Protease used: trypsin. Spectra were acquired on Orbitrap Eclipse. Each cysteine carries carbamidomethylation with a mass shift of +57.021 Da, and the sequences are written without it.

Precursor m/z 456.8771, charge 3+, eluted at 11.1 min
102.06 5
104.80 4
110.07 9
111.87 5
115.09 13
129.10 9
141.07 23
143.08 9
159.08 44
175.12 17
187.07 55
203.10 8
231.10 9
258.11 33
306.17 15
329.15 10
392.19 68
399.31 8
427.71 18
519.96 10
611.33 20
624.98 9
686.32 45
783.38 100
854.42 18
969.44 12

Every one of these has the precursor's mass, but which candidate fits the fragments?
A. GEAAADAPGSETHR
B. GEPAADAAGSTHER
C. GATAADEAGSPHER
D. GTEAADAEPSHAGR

A fits best. b and y ions that find a matching peak: 10 for A, 3 for B, 1 for C and 2 for D.

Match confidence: firm
Peak annotations: {"imm(E)": 102.06, "imm(H)": 110.07, "AA-CO internal": 115.09, "AA internal": 143.08, "a(2)+": 159.08, "y(1)+": 175.12, "b(2)+": 187.07, "ET-CO internal": 203.10, "ET internal": 231.10, "b(3)+": 258.11, "b(4)+": 329.15, "y(7)++": 392.19, "y(8)++": 427.71, "y(6)+": 686.32, "y(7)+": 783.38, "y(8)+": 854.42, "y(9)+": 969.44}